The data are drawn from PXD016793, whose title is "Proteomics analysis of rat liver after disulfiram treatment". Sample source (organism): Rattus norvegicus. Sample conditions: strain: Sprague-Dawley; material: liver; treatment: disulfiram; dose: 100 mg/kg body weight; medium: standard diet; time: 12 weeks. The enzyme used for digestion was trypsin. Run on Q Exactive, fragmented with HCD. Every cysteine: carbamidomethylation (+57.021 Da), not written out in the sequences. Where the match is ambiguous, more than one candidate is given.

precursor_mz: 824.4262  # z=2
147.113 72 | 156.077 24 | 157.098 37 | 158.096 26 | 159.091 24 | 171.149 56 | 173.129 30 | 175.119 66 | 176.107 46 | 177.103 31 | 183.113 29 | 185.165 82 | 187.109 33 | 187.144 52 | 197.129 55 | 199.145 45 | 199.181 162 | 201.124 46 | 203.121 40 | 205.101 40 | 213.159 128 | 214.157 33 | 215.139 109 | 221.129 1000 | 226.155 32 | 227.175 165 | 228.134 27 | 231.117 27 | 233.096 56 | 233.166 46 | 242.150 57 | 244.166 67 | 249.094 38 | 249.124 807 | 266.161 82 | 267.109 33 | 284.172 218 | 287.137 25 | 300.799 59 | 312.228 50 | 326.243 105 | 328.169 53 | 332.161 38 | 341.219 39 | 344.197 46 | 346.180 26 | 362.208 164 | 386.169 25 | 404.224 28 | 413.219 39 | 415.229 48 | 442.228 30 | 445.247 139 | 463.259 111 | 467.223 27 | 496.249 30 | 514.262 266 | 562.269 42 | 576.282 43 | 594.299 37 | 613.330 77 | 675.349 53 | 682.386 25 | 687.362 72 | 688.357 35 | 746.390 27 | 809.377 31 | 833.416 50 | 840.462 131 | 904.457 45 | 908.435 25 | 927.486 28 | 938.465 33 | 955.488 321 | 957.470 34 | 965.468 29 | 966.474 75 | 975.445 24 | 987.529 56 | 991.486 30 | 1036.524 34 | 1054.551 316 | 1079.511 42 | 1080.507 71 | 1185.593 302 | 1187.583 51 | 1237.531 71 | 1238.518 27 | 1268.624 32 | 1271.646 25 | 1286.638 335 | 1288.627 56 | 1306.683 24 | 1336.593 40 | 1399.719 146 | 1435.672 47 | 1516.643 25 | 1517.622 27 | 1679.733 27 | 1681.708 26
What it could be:
  TFLTMVDNLVTEHK, probability 0.99
Modifications: none
Monoisotopic mass: 1646.8338 Da
Precursor error: +2.5 ppm
Matched intensity: 68%
Organism: Rattus norvegicus
Interpreted peaks: {"y1": 147.113, "y2": 284.172, "y3": 413.219, "y4": 514.262, "y5": 613.330, "y7": 840.462, "y8": 955.488, "y9": 1054.551, "y10": 1185.593, "y11": 1286.638, "y12": 1399.719, "b2": 249.124, "b3": 362.208, "b4": 463.259, "b5": 594.299, "y2-H2O": 266.161, "y4-H2O": 496.249, "y8-NH3": 938.465, "y11-H2O": 1268.624, "b2-H2O": 231.117, "b3-H2O": 344.197, "b4-H2O": 445.247, "b5-H2O": 576.282, "b6-H2O": 675.349, "a2": 221.129, "internal VT-CO": 173.129, "internal VT-H2O": 183.113, "internal LV-CO": 185.165, "internal LT-CO": 187.144, "internal LT-H2O": 197.129, "internal VT": 201.124, "internal TM-CO": 205.101, "internal LV": 213.159, "internal LT": 215.139, "internal NL": 228.134, "internal TM": 233.096, "internal EH": 267.109, "internal LTM-H2O": 328.169, "internal TMV": 332.161, "internal LTM": 346.180, "internal VDNL": 442.228, "internal VTEH": 467.223}